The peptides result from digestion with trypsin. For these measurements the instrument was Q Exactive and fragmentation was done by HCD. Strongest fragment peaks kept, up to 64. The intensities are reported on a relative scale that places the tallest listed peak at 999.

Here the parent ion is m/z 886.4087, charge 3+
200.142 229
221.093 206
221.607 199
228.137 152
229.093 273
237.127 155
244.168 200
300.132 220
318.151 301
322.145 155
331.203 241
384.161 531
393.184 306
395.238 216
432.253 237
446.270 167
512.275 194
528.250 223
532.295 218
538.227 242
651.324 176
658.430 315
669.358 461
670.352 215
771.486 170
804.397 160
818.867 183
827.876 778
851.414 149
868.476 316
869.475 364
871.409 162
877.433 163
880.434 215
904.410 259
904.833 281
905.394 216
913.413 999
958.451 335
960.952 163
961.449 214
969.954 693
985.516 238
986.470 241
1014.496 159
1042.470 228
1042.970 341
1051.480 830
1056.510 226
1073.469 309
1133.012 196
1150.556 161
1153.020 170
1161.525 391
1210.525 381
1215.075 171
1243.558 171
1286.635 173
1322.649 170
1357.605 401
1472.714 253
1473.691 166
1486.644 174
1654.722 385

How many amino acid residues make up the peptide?
It contains 23 residues.

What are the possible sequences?
1) ATYGYYLGNPAEFHDSSDHHTFK [secure]

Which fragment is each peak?
int YG at 221.093 | b3-H2O at 318.151 | int TYG at 322.145 | int YGY at 384.161 | b4 at 393.184 | y3 at 395.238 | y4 at 532.295 | b5-H2O at 538.227 | y5-H2O at 651.324 | y5 at 669.358 | y14-H2O++ at 818.867 | y14++ at 827.876 | y7 at 871.409 | y16-H2O++ at 904.410 | y16++ at 913.413 | y8 at 958.451 | y17-H2O++ at 960.952 | y17-NH3++ at 961.449 | y17++ at 969.954 | y18-H2O++ at 1042.470 | y18-NH3++ at 1042.970 | y18++ at 1051.480 | y9 at 1073.469 | y19++ at 1133.012 | y20-NH3++ at 1153.020 | y20++ at 1161.525 | y10 at 1210.525 | y11 at 1357.605 | y12 at 1486.644 | y14 at 1654.722

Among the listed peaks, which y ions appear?
y3, y4, y5, y7, y8, y9, y10, y11, y12, y14, y16, y17, y18, y19 and y20.

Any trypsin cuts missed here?
None were missed.

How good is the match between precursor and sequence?
Error in ppm: +15.9 (calculated m/z 886.3946).

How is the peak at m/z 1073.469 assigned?
You are looking at y9 at m/z 1073.469, which corresponds to the last 9 residues (DSSDHHTFK), charge 1+.